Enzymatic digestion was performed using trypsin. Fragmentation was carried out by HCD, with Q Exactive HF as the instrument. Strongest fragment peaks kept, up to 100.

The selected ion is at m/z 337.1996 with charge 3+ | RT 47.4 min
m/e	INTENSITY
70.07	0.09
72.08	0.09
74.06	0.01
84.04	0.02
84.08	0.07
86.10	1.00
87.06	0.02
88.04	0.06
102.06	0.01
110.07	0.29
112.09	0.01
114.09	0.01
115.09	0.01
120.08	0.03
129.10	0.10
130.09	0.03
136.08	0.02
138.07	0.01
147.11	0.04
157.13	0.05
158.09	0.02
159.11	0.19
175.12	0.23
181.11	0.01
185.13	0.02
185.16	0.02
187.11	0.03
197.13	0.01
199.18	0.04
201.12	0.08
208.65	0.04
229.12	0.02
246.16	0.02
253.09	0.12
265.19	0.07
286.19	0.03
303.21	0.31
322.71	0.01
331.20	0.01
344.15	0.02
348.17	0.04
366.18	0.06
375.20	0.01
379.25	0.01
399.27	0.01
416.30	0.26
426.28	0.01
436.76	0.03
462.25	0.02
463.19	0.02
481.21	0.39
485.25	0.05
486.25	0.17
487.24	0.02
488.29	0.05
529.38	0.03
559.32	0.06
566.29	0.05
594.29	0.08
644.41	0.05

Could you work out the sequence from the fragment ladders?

The precursor m/z of 337.1996 at charge 3+ translates to a neutral mass of 1008.577 Da.

y-ion ladder, read starting at the C-terminus, from H2O plus a proton (19.018):
y1 175.12: +156.10 = R
y2 303.21: +128.09 = K
y3 416.30: +113.09 = L/I
y4 529.38: +113.08 = L/I
y5 644.41: +115.03 = D
From the last y ion to the intact peptide (MH+): 365.17 = an unassigned stretch

b fragments, read from the N-terminus, starting with one proton (1.007):
b2 253.09: +252.08 = tentatively D + H, order unknown
b3 366.18: +113.09 = L/I
b4 481.21: +115.03 = D
b5 594.29: +113.08 = L/I
Taking water and the last b ion from MH+ leaves 397.28 = an unassigned stretch

Together the steps give (252.08 Da)LDLLKR, with each open stretch written as its mass. Read L as L or I.

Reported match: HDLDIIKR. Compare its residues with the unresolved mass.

252.08 Da is HD, whose residues add up to 252.086.
The peptide's calculated mass is 1008.572 Da.

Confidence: 99%
Annotation:
84.08 imm. K-NH3
86.10 imm. L/I
88.04 imm. D
110.07 imm. H
112.09 imm. R-NH3
158.09 y1-NH3+
175.12 y1+
201.12 int(DL-CO)
208.65 y3++
229.12 int(DL)
253.09 b2+
265.19 y4++
286.19 y2-NH3+
303.21 y2+
322.71 y5++
331.20 parent-H2O+++
344.15 int(DLD)
348.17 b3-H2O+
366.18 b3+
379.25 y6++
399.27 y3-NH3+
416.30 y3+
436.76 y7++
463.19 b4-H2O+
481.21 b4+
529.38 y4+
566.29 a5+
594.29 b5+
644.41 y5+